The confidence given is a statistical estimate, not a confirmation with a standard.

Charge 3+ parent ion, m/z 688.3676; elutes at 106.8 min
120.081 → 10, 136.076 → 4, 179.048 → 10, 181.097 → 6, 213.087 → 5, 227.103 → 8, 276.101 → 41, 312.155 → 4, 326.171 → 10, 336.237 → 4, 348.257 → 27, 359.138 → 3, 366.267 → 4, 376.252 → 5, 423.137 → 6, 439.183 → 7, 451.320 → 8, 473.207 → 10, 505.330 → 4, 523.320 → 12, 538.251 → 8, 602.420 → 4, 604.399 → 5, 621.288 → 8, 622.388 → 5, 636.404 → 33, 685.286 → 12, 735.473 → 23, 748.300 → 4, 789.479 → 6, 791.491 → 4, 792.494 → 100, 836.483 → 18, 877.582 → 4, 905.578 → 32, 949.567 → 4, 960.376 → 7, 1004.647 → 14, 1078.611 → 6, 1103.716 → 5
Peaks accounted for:
ion	m/z
F immonium	120.081
y1	179.048
int. PD	213.087
int. PE	227.103
y2	276.101
int. VPD	312.155
int. PEV	326.171
a1	348.257
y3-CH4SO	359.138
b1	376.252
y3	423.137
int. PDPE	439.183
int. PEVM(+15.99)	473.207
b2	523.320
int. PDPEV	538.251
b3	636.404
int. PDPEVM(+15.99)	685.286
b4	735.473
y6	748.300
b5	792.494
a6	877.582
b6	905.578
y8	960.376
b7	1004.647
b8	1103.716
Shortlist:
* (+304.21)-AFLVGIVVPDPEVM(+15.99)PC(+57.02) 0.99
Monoisotopic mass: 2062.0804 Da; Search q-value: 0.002; Protein: Long-chain-fatty-acid--CoA ligase 6 (Acsl6, P33124); Location: 595-610; Taxon: Rattus norvegicus; Peptide ends: one end was not made by the enzyme; Residues whose order the peaks leave open: P9-D10, P11-V13

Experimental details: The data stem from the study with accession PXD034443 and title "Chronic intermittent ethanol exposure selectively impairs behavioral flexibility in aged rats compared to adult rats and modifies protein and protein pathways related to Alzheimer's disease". Sample organism: Rattus norvegicus. Sample details: material: hippocampus; time: young adult (8 weeks old at start); tmt mix: ethanol gavage and water gavage rats; fraction: 12. Digestion was done with trypsin. The peptides were measured on Q Exactive HF.